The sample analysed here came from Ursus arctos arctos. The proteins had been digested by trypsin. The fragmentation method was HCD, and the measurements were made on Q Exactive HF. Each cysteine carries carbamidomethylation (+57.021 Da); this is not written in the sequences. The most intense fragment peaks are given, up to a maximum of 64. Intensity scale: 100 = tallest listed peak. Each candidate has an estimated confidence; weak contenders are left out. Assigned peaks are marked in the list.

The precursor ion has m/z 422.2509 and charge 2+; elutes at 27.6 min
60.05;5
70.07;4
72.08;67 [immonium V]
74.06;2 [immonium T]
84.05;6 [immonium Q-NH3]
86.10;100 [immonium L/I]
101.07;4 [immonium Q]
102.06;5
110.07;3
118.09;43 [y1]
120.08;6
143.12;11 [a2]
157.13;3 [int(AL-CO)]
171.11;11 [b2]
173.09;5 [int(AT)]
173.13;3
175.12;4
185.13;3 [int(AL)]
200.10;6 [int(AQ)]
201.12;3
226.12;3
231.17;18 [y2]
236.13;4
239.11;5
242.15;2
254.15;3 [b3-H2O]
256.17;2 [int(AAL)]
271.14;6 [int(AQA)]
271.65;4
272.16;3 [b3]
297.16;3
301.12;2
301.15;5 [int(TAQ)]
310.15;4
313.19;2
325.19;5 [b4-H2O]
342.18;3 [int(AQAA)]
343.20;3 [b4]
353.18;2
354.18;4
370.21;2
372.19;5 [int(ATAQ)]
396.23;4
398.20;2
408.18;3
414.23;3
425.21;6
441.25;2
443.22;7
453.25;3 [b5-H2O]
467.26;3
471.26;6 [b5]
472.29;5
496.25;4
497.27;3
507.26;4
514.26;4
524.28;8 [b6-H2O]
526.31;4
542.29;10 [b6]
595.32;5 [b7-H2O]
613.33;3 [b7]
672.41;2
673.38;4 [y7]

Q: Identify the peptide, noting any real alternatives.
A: VATAQAALV 99%